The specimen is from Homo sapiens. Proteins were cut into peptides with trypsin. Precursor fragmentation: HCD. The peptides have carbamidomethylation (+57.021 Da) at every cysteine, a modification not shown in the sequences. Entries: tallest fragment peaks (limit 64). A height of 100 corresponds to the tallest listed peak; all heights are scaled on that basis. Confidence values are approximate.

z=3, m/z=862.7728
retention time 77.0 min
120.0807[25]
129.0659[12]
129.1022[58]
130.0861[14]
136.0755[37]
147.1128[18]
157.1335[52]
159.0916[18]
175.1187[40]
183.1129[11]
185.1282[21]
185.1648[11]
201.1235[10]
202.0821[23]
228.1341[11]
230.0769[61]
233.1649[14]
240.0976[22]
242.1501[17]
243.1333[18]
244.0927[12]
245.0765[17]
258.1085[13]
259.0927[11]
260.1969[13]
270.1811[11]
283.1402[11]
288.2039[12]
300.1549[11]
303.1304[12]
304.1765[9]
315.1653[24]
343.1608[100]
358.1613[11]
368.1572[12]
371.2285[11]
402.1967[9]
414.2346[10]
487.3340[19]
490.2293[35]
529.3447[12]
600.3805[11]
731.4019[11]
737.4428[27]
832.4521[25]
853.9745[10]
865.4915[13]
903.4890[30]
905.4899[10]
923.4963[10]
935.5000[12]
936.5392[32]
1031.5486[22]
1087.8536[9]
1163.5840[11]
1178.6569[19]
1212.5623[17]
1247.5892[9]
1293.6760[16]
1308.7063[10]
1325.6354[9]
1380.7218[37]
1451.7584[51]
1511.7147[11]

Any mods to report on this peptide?
Yes (carbamylation on the N-terminus).

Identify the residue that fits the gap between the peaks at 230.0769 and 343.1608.
The spacing of 113.0839 matches leucine or isoleucine (L/I), whose residue mass is 113.0841.

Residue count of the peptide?
Residues: 23.

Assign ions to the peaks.
343.1608  b3
230.0769  b2
157.1335  int AI-28
1451.7584  y13
175.1187  y1
1380.7218  y12
490.2293  b4
936.5392  y8
737.4428  y6
120.0807  F immonium
315.1653  a3
202.0821  a2
185.1282  int AI
1178.6569  y10
243.1333  int EI
242.1501  int LQ
245.0765  int DE
1293.6760  y11
865.4915  y7
529.3447  y4
303.1304  int TSN
288.2039  y2
600.3805  y5
358.1613  int DEI
402.1967  int TSNV

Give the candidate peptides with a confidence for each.
(carb)-DAIFIMTSNVASDEIAQHALQLR
Assignment confidence: 99%

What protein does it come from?
Mitochondrial disaggregase (CLPB, Q9H078), residues 488 to 510.